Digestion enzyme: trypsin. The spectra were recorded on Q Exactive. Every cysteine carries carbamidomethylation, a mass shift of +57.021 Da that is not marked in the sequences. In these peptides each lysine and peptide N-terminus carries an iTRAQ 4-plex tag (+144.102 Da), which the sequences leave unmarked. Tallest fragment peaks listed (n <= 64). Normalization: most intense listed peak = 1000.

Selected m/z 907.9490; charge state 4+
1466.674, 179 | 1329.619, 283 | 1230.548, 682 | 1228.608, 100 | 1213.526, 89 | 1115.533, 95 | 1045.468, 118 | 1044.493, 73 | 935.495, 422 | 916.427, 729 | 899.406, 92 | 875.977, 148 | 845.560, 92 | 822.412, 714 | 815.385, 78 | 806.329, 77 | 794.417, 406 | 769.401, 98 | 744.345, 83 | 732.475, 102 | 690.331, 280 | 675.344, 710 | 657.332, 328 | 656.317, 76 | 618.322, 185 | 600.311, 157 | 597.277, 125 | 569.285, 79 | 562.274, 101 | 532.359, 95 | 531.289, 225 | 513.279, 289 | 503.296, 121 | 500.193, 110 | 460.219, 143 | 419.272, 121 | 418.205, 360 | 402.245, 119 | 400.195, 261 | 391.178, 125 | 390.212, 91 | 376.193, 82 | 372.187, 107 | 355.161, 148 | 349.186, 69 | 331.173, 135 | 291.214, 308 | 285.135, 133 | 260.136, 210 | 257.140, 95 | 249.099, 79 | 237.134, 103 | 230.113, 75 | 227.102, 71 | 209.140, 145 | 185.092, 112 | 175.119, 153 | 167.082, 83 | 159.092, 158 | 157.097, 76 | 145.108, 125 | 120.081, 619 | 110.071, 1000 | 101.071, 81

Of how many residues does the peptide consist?
A total of 31 residues.

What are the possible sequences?
DASLSGFLPSFQHFATQAIHVGQEPEQWNSR (secure)

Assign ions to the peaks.
101.071 [imm. Q]; 110.071 [imm. H]; 120.081 [imm. F]; 145.108 [cleaved tag]; 157.097 [VG internal]; 159.092 [imm. W]; 167.082 [PS-H2O internal]; 175.119 [y1]; 185.092 [PS internal]; 209.140 [HV-CO internal]; 227.102 [EP internal]; 230.113 [TQ internal]; 237.134 [HV internal]; 257.140 [HF-CO internal]; 260.136 [b1]; 285.135 [HF internal]; 331.173 [b2]; 355.161 [QEP internal]; 372.187 [ATQA internal]; 376.193 [y3]; 390.212 [a3]; 400.195 [b3-H2O]; 418.205 [b3]; 460.219 [PSFQ internal]; 503.296 [a4]; 513.279 [b4-H2O]; 531.289 [b4]; 562.274 [y4]; 597.277 [PSFQH internal]; 600.311 [b5-H2O]; 618.322 [b5]; 657.332 [b6-H2O]; 675.344 [b6]; 690.331 [y5]; 744.345 [PSFQHF internal]; 794.417 [a7]; 822.412 [b7]; 899.406 [y7-NH3]; 916.427 [y7]; 935.495 [b8]; 1045.468 [y8]; 1213.526 [y10-NH3]; 1230.548 [y10]; 1329.619 [y11]; 1466.674 [y12]

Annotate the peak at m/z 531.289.
mz=531.289; ion=b4; description=the first 4 residues (DASL), charge 1+

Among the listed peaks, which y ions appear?
y1, y3, y4, y5, y7, y8, y10, y11 and y12.

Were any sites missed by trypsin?
Zero missed sites.